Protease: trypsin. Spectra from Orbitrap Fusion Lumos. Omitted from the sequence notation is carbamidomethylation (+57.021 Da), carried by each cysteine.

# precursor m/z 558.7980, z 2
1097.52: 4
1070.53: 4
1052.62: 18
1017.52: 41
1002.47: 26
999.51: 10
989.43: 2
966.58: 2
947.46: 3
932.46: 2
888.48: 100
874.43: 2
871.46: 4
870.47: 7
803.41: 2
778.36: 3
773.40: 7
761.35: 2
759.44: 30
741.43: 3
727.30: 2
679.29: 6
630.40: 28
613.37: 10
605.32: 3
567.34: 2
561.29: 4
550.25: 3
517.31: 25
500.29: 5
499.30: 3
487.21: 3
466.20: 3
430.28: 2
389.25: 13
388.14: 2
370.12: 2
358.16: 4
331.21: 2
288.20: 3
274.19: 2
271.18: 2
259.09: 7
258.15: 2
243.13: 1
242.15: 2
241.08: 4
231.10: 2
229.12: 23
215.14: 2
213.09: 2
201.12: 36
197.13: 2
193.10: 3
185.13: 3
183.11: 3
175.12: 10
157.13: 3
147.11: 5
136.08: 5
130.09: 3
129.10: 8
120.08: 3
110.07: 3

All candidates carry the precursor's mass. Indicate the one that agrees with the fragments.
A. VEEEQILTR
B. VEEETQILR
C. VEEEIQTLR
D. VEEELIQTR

(C)
Tally of matched b and y ions: 9 for A, 9 for B, 11 for C and 9 for D.

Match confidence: 99%
Fragment matches: 175.12 [y1]; 197.13 [int TL-H2O]; 201.12 [a2]; 215.14 [int TL]; 229.12 [b2]; 231.10 [int EE-CO]; 241.08 [int EE-H2O]; 242.15 [int IQ]; 243.13 [int EI]; 259.09 [int EE]; 271.18 [y2-NH3]; 288.20 [y2]; 358.16 [b3]; 370.12 [int EEE-H2O]; 388.14 [int EEE]; 389.25 [y3]; 487.21 [b4]; 499.30 [y4-H2O]; 500.29 [y4-NH3]; 517.31 [y4]; 613.37 [y5-NH3]; 630.40 [y5]; 741.43 [y6-H2O]; 759.44 [y6]; 870.47 [y7-H2O]; 871.46 [y7-NH3]; 888.48 [y7]; 999.51 [y8-H2O]; 1017.52 [y8]